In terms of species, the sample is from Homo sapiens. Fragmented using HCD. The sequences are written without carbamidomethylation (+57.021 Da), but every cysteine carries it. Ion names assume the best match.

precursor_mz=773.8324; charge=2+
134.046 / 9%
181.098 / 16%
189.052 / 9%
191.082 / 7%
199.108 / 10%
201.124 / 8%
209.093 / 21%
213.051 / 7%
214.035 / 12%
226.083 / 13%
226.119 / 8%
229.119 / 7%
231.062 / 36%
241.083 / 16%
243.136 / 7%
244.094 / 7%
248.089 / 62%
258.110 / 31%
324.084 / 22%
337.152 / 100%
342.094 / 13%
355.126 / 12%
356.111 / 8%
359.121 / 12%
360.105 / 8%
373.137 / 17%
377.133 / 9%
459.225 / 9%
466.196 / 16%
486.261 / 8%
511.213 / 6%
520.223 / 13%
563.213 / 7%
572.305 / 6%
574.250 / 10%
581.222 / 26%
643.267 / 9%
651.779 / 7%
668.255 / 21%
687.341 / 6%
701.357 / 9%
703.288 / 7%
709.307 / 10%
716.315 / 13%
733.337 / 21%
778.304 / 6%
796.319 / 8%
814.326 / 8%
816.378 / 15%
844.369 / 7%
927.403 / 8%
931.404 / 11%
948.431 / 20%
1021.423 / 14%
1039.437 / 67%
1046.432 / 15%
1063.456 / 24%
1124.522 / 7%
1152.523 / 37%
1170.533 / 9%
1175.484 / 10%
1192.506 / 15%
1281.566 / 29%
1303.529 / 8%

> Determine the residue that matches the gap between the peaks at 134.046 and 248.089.
The difference is 114.043, which corresponds to asparagine (N), residue mass 114.043.

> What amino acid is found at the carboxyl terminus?
It is aspartate (D).

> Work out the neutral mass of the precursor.
The neutral mass is 1545.650 Da, from (m/z − 1.00728) × 2.

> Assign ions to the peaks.
134.046 [y1], 199.108 [a2], 201.124 [internal DL-28], 209.093 [b2-18], 226.083 [internal EN-18], 226.119 [internal PQ], 229.119 [internal DL], 231.062 [y2-17], 243.136 [internal LE], 244.094 [internal EN], 248.089 [y2], 258.110 [internal QE], 337.152 [b3-18], 355.126 [internal QED-18], 359.121 [y3-18], 360.105 [y3-17], 373.137 [internal QED], 377.133 [y3], 459.225 [internal DSQK], 466.196 [b4-18], 486.261 [internal KDLE], 520.223 [b9-18(2+)], 581.222 [b5-18], 651.779 [y11-18(2+)], 668.255 [b6-18], 709.307 [y12(2+)], 716.315 [y6-17], 733.337 [y6], 796.319 [b7-18], 814.326 [b7], 844.369 [y7-17], 931.404 [y8-17], 948.431 [y8], 1039.437 [b9-18], 1046.432 [y9-17], 1063.456 [y9], 1152.523 [b10-18], 1170.533 [b10], 1175.484 [y10-17], 1192.506 [y10], 1281.566 [b11-18], 1303.529 [y11-17]

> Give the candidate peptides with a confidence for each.
1. EPQEDSQKDLEND (confidence 0.99)

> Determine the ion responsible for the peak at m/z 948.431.
What appears at m/z 948.431 is y8, namely the last 8 residues (SQKDLEND), charge 1+.

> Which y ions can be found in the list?
y1, y2, y3, y6, y8, y9, y10 and y12.